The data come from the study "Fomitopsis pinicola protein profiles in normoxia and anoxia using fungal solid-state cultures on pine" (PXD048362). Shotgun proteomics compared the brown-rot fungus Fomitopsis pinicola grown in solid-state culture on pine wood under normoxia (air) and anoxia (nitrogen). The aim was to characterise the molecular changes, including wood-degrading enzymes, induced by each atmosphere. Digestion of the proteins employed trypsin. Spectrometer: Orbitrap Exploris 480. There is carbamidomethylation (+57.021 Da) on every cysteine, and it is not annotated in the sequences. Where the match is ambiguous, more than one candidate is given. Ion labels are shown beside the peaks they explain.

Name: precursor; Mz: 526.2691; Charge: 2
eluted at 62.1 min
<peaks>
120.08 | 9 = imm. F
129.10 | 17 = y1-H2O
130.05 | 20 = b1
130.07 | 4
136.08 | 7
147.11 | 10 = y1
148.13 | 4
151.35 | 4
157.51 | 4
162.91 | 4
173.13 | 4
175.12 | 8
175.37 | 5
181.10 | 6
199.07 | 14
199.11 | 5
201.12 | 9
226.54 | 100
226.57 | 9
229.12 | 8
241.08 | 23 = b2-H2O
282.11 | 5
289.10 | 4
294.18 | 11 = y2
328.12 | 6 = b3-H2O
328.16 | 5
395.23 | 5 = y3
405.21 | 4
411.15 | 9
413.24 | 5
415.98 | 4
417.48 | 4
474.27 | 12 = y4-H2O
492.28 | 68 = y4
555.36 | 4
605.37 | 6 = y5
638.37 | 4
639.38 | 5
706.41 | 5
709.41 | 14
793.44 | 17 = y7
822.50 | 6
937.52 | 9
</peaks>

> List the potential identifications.
  (ac)-SESTIPTFK - almost certain

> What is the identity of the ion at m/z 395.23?
m/z 395.23 corresponds to y3, i.e. the last 3 residues (TFK), charge 1+.

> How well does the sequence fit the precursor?
We calculate m/z 526.2689, so the error is +0.3 ppm.

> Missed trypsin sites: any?
None present.

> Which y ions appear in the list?
y1, y2, y3, y4, y5 and y7.